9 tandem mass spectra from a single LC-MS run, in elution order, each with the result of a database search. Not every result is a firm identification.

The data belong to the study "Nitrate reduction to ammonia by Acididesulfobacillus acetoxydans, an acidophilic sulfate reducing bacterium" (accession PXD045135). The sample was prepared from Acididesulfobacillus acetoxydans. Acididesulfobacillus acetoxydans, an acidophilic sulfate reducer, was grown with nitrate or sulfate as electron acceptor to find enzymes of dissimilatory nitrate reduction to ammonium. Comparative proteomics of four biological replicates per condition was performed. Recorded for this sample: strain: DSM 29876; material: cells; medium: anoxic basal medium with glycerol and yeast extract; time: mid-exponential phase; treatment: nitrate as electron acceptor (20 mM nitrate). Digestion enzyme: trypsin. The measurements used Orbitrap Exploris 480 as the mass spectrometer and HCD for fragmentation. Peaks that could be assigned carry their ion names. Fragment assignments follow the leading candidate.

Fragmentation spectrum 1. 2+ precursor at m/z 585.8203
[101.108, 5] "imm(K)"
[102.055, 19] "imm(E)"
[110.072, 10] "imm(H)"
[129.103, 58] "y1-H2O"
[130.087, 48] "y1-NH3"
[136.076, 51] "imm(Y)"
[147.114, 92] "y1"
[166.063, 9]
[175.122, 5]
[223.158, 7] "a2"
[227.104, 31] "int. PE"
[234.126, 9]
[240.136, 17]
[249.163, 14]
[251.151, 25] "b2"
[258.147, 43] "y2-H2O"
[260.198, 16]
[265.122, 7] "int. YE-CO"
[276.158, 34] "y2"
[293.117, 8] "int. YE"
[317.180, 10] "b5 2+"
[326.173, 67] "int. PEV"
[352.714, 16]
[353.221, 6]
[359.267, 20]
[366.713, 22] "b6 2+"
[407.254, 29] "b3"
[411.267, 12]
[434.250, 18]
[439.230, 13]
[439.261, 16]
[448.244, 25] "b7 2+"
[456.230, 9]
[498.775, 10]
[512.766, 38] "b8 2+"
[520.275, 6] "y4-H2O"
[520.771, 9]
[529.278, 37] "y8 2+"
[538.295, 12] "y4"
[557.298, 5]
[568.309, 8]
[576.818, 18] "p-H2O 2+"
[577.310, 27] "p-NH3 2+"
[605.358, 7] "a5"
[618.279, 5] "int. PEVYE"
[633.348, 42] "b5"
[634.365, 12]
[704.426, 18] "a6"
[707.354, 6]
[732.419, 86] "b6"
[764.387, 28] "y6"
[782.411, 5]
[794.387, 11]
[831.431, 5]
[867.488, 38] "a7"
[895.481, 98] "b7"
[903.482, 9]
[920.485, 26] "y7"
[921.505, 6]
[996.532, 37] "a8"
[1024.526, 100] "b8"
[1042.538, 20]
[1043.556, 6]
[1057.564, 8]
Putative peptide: LHRPEVYEK
Assignment confidence: confident

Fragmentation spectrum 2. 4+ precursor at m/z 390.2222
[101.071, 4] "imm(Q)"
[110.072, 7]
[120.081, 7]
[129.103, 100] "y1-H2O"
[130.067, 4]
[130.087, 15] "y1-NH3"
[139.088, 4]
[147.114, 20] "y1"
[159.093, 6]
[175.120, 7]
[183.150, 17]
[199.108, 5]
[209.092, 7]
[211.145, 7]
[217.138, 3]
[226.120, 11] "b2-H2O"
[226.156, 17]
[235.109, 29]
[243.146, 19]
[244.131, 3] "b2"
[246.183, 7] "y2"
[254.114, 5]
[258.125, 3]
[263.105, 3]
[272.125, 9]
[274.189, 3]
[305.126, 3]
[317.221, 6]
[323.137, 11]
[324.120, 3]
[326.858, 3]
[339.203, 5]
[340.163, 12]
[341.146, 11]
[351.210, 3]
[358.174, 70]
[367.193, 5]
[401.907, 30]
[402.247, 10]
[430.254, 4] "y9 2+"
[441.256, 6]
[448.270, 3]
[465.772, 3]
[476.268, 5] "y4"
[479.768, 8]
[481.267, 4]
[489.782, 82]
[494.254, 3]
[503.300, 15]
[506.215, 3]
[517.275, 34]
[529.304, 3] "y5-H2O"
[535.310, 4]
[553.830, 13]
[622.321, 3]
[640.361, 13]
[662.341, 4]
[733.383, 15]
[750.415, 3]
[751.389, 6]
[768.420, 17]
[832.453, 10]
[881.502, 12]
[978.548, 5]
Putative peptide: KDVLDQLGAAAETVK
Assignment confidence: leaning
Looks chimeric with: NKDPKPLQHWAVK/4 at m/z 390.97, with b2 243.146, y3 317.221, b3 358.174, y4 503.300, y5 640.361, y6 768.420, y7 881.502

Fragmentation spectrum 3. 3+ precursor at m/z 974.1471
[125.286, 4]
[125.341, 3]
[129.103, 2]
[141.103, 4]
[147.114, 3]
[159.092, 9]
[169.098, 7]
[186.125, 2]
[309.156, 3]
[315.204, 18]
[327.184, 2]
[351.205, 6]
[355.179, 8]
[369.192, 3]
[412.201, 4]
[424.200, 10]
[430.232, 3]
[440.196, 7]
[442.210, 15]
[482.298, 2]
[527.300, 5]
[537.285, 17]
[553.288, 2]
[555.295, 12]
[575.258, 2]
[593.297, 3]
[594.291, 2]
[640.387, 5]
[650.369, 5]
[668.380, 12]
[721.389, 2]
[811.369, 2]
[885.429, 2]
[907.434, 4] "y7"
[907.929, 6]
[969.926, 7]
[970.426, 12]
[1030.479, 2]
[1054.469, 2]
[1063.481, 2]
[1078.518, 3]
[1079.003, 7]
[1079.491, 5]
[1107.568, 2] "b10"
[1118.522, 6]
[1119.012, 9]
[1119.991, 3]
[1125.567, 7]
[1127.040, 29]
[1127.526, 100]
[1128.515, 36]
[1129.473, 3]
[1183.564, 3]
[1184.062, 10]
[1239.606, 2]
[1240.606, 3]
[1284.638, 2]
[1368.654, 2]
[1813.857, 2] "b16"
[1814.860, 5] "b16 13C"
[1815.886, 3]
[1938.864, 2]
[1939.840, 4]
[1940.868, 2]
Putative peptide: RQENPPLSGQEAMYLVLSSQMTDK(ac)R
Assignment confidence: doubtful
Runners-up: DLPDYAYIYALPYEYYEKYGVRR - doubtful
The evidence is split between these peptides.

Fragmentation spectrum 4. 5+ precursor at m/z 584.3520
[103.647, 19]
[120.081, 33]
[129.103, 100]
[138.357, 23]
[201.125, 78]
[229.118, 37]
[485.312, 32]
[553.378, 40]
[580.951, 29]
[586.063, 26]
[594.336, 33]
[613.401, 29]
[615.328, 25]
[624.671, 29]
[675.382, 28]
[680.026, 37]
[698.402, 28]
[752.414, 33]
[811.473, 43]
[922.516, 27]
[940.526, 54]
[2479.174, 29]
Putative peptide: unknown

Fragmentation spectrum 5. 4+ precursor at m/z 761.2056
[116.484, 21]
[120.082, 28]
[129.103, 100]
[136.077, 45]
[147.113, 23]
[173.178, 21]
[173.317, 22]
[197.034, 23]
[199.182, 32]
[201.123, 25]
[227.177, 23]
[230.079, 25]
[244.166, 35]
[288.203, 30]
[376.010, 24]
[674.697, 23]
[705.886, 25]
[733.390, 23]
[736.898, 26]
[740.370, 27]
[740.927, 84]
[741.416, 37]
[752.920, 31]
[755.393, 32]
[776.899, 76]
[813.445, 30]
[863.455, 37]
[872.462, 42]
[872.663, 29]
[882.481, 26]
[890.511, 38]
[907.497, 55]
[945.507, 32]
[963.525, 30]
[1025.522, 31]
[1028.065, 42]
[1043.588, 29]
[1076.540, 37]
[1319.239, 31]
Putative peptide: no reliable match

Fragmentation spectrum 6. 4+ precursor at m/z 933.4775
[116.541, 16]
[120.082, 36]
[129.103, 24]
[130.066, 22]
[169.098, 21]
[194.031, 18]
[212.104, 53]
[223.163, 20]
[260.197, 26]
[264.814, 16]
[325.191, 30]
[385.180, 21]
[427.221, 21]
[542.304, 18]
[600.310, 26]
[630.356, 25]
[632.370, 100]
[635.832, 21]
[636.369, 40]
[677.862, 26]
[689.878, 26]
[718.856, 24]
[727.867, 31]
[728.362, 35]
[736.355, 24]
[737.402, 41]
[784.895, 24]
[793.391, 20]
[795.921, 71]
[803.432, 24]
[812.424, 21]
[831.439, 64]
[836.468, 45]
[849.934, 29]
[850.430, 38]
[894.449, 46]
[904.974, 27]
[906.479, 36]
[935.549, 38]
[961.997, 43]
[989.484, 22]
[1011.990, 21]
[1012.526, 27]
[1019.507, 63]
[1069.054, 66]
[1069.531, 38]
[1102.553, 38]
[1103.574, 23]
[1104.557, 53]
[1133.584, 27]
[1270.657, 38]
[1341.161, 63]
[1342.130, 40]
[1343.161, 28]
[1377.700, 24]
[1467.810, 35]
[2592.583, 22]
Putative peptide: no peptide assigned

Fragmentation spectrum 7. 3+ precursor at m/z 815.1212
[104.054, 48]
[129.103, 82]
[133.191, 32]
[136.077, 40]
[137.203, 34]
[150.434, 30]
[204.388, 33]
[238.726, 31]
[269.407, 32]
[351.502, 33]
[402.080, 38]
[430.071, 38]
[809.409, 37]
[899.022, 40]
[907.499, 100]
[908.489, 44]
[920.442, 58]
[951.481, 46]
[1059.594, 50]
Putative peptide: unidentified

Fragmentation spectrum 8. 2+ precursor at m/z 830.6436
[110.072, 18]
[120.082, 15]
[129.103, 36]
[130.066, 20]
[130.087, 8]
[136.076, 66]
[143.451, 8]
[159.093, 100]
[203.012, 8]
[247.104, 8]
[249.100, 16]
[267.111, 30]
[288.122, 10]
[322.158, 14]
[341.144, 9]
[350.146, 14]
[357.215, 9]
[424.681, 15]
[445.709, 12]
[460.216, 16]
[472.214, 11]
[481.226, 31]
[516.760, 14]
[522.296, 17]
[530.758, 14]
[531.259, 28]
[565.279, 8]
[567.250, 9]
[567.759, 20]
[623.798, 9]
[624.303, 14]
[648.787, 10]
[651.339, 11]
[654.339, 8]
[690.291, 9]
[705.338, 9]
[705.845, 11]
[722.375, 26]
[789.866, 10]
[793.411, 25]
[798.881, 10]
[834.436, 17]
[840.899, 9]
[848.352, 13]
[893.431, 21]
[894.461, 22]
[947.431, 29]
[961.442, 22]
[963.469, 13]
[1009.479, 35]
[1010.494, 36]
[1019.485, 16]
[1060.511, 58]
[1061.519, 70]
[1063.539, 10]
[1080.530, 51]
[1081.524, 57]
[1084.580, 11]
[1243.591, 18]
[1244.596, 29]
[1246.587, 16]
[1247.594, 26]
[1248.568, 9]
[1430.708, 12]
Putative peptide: not identified
Seems to contain ions of: IPENPHDSAVWYADTAAEFEVK/3 at m/z 830.40, with y4 522.296, y5 651.339, y6 722.375, y7 793.411, y8 894.461, b9 961.442, y9 1009.479, b10 1060.511, y11 1243.591, b11 1246.587

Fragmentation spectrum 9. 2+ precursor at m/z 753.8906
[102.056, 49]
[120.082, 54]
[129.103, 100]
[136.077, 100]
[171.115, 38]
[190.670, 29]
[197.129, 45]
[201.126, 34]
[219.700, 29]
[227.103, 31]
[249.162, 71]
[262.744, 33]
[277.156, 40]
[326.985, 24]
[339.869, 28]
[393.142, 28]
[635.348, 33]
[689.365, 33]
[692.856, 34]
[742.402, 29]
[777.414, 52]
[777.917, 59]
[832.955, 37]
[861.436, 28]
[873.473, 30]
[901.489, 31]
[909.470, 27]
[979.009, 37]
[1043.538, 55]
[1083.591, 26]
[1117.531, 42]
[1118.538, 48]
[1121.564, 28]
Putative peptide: no reliable match